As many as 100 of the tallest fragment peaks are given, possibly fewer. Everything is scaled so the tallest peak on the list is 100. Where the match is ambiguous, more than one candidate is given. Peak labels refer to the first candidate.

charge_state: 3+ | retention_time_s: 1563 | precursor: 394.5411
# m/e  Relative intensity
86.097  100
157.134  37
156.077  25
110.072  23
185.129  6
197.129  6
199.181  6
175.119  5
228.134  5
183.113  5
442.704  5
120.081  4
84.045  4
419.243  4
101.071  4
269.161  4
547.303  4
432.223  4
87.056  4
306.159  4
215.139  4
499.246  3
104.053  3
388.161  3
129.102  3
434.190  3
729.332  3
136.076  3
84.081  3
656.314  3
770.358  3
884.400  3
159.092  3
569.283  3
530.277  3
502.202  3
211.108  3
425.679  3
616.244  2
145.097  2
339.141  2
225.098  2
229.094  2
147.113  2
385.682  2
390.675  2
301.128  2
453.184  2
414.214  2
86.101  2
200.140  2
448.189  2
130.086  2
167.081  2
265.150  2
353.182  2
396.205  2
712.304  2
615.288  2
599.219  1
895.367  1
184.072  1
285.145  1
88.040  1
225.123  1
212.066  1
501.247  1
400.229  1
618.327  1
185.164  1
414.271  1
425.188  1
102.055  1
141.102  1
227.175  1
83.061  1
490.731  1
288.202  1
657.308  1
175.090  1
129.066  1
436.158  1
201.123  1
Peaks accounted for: immonium L/I at 86.10, immonium N at 87.06, immonium H at 110.07, immonium Y at 136.08, y1 at 156.08, a2 at 157.13, b2 at 185.13, int. LL-CO at 199.18, int. LN-CO at 200.14, int. SH at 225.10, int. LL at 227.18, int. LN at 228.13, int. NN at 229.09, y2 at 269.16, y4++ at 285.15, int. HY at 301.13, int. NSH at 339.14, y6++ at 385.68, int. SHY at 388.16, y3-H2O at 414.21, y3 at 432.22, y7-NH3++ at 434.19, y7++ at 442.70, int. NNSH at 453.18, y8-NH3++ at 490.73, y8++ at 499.25, int. SHYL at 501.25, int. NSHY at 502.20, y4 at 569.28, y5 at 656.31, y6 at 770.36, y7 at 884.40
Best match: ALLNNSHYLH
Match probability: 0.99
Runners-up: nothing close
Mods: none | Molecular formula: C53H80N16O15 | Mass error: +2.2 ppm | Cleavage: one end was not made by the enzyme

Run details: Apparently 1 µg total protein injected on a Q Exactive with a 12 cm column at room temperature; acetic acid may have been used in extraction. Proteins were proteolysed with trypsin. MS/MS fragmentation: HCD.